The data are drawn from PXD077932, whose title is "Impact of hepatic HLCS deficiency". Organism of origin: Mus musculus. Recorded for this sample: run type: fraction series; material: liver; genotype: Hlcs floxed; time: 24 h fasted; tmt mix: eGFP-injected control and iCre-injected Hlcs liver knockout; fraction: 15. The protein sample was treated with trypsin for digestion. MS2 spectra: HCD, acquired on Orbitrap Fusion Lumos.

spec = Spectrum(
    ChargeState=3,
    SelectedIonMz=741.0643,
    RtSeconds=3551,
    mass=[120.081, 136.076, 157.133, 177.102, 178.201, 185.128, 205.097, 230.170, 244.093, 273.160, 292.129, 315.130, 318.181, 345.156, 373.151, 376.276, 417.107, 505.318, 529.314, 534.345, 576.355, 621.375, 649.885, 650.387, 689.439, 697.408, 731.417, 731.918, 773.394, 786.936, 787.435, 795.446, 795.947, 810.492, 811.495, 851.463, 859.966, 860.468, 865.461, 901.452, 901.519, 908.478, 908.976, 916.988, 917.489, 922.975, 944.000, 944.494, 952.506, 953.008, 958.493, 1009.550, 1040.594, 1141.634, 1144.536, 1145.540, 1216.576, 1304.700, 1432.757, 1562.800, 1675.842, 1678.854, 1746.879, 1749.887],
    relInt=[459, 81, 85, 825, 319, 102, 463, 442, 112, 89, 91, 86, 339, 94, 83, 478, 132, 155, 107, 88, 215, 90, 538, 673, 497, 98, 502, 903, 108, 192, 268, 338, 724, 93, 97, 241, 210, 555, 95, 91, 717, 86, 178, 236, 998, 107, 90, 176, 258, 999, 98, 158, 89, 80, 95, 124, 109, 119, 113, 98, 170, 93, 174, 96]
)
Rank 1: GFLANEQYGALRPDLAEK(tmt) [99%]
PTMs: a TMT 6/10/11-plex tag on K18; Precursor error: -1.4 ppm; Matched intensity: 55%; Cleavages seen: 14 of 17; Protein match: 5'(3')-deoxyribonucleotidase, cytosolic type (Nt5c, Q9JM14); Protein positions: 45-62; Precursor neutral mass: 2220.171 Da; Stretches of unproven order: G1-F2, A10-L11, P13-D14
Labelled peaks: 376.28: y1; 505.32: y2; 576.36: y3; 689.44: y4; 901.52: y6; 529.31: y7(2+); 621.38: y9(2+); 649.89: y10(2+); 731.42: y11(2+); 795.45: y12(2+); 859.97: y13(2+); 916.99: y14(2+); 952.51: y15(2+); 205.10: b2; 318.18: b3; 787.44: y5-NH3; 1040.59: y7-NH3; 786.94: y12-NH3(2+); 908.48: y14-NH3(2+); 944.00: y15-NH3(2+); 177.10: a2; 157.13: int(LA-CO); 185.13: int(LA); 244.09: int(NE); 292.13: int(QY); 315.13: int(ANE); 120.08: immonium F; 136.08: immonium Y; 230.17: tag ion; 650.39: y10(2+) 13C; 908.98: y14-NH3(2+) 13C; 944.49: y15-NH3(2+) 13C